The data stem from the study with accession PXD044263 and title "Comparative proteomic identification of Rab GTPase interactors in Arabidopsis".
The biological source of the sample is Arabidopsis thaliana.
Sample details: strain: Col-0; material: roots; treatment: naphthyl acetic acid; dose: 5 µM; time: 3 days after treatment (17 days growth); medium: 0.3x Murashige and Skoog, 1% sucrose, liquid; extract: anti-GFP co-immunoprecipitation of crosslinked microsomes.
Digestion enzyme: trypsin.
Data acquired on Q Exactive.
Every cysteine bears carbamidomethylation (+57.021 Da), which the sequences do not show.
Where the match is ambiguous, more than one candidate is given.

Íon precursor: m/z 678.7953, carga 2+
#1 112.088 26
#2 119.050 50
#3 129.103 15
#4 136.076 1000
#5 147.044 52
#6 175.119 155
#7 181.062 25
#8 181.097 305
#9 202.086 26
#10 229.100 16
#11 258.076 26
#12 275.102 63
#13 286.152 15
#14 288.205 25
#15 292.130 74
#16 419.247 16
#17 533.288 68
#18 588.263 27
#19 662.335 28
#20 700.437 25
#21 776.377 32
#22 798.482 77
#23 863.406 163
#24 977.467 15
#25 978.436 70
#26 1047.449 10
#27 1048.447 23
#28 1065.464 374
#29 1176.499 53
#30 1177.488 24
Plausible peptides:
1) YQSDSNENMIR, 99%
Molecular formula: C54H85N17O22S; Order not shown by the fragments: Y1-Q2
Interpreted peaks: 112.088 immonium R-NH3 | 136.076 immonium Y | 175.119 y1 | 275.102 b2-NH3 | 288.205 y2 | 292.130 b2 | 419.247 y3 | 533.288 y4 | 588.263 y10-H2O 2+ | 662.335 y5 | 776.377 y6 | 863.406 y7 | 978.436 y8 | 1047.449 y9-H2O | 1048.447 y9-NH3 | 1065.464 y9 | 1176.499 y10-NH3